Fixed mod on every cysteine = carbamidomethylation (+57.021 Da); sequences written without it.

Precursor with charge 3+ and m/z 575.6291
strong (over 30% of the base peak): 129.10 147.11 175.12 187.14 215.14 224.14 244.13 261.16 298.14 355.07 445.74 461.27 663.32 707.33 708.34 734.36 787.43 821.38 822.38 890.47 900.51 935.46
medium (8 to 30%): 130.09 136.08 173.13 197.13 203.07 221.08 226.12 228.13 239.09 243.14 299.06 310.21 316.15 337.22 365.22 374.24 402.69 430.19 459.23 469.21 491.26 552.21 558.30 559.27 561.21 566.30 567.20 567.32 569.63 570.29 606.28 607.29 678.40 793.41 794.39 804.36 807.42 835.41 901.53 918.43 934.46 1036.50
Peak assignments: y1+ +R at 175.12, y5+ at 678.40, y6+ +D at 793.41, y7+ +P at 890.47, y7++ at 445.74, b6+ at 663.32, b7+ +A at 734.36, b8+ +T at 835.41, y10-H2O++ at 558.30, a8+ at 807.42, precursor-H2O+++ at 569.63, Y immonium at 136.08
Proposed sequence: GRNTYAATPDDKIFR
Assignment confidence: 0.90
Modifications: none | Precursor error: +0.7 ppm | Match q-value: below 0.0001 | Protein match: Carboxypeptidase E (cpn1, A0A8C4DKV8) | Residues: 240-254 | Species: Dicentrarchus labrax | Observed mass: 1723.865 Da | Order not shown by the fragments: G1-A6, D11-F14
Probably mixed in: LTINTDGTTGR, charge 2, m/z 574.80; its peaks: b2+ at 215.14, y5+ at 491.26, y6+ at 606.28, y7+ at 707.33, y8+ at 821.38, y9+ at 934.46

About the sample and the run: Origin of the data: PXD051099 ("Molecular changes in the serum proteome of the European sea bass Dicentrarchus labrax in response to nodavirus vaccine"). Species sampled: Dicentrarchus labrax. enzyme=trypsin. Measured on Orbitrap Exploris 480.